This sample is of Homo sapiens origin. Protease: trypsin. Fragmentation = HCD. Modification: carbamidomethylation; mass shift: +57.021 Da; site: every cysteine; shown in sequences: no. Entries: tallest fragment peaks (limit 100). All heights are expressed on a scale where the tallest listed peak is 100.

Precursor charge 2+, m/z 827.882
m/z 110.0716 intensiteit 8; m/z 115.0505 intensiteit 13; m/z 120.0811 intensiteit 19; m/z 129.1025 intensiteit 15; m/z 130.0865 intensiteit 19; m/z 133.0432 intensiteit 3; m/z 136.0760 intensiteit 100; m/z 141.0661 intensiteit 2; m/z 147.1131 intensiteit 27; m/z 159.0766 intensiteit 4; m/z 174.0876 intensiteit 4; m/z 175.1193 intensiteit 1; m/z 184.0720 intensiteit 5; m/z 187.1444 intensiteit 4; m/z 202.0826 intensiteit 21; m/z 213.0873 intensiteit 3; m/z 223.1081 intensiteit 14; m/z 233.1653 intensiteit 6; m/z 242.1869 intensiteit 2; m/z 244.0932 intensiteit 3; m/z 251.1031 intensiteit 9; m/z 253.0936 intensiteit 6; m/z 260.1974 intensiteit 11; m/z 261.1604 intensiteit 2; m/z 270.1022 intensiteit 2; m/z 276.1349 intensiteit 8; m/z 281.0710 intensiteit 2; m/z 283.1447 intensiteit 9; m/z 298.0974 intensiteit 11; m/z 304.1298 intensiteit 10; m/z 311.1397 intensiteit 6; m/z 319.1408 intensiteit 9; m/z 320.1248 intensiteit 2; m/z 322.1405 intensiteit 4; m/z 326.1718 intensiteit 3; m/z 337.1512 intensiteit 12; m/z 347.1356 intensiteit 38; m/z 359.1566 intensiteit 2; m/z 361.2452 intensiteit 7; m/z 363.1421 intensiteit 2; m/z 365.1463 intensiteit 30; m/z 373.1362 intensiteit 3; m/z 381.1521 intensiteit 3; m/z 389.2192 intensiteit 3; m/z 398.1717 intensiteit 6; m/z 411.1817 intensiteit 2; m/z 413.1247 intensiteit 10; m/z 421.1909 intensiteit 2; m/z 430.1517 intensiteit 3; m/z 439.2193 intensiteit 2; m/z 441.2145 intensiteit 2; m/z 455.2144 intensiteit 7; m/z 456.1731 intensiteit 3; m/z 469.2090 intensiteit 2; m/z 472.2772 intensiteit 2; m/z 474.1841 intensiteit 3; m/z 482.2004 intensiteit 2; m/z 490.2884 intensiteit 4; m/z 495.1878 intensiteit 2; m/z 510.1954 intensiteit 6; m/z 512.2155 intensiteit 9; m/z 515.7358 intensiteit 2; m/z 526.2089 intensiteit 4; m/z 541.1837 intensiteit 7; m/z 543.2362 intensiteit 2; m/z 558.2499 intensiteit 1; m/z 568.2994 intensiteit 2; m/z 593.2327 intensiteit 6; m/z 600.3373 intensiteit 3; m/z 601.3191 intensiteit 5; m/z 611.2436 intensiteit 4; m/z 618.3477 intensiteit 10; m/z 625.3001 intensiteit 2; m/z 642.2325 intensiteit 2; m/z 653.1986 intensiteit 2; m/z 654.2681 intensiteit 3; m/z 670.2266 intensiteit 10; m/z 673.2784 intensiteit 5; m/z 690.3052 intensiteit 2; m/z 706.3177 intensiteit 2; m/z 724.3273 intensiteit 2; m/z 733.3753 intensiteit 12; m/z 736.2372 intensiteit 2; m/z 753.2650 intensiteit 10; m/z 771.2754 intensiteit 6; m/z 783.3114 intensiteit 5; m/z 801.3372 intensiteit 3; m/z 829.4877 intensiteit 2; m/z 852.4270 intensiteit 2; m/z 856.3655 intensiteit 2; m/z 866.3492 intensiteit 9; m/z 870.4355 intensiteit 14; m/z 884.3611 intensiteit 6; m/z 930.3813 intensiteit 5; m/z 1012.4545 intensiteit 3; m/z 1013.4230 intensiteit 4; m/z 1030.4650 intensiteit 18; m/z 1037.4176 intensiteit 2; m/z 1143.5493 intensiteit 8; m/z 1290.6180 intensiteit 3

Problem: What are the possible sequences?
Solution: [+43.0058]-ASYFICHDQETIK
Probability correct: 99%

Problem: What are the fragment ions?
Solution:
imm H: 110.0716
b1: 115.0505
imm F: 120.0811
y1-H2O: 129.1025
y1-NH3: 130.0865
imm C(cam): 133.0432
imm Y: 136.0760
y1: 147.1131
a2: 174.0876
b2-H2O: 184.0720
b2: 202.0826
internal SY-CO: 223.1081
internal FI-CO: 233.1653
y2-H2O: 242.1869
internal DQ: 244.0932
internal SY: 251.1031
internal HD: 253.0936
y2: 260.1974
internal FI: 261.1604
internal CH-CO: 270.1022
internal YF-CO: 283.1447
internal CH: 298.0974
internal YF: 311.1397
a3: 337.1512
b3-H2O: 347.1356
internal QET: 359.1566
y3: 361.2452
b3: 365.1463
internal DQE: 373.1362
internal HDQ: 381.1521
internal SYF: 398.1717
internal ICH: 411.1817
internal CHD: 413.1247
internal FIC: 421.1909
y4-H2O: 472.2772
internal DQET: 474.1841
y4: 490.2884
internal HDQE: 510.1954
b4: 512.2155
y8++: 515.7358
internal ICHD: 526.2089
internal CHDQ: 541.1837
internal FICH: 558.2499
y5-H2O: 600.3373
y5-NH3: 601.3191
y5: 618.3477
b5: 625.3001
y6: 733.3753
y7-H2O: 852.4270
y7: 870.4355
y8-H2O: 1012.4545
y8: 1030.4650
b8: 1037.4176
y9: 1143.5493
y10: 1290.6180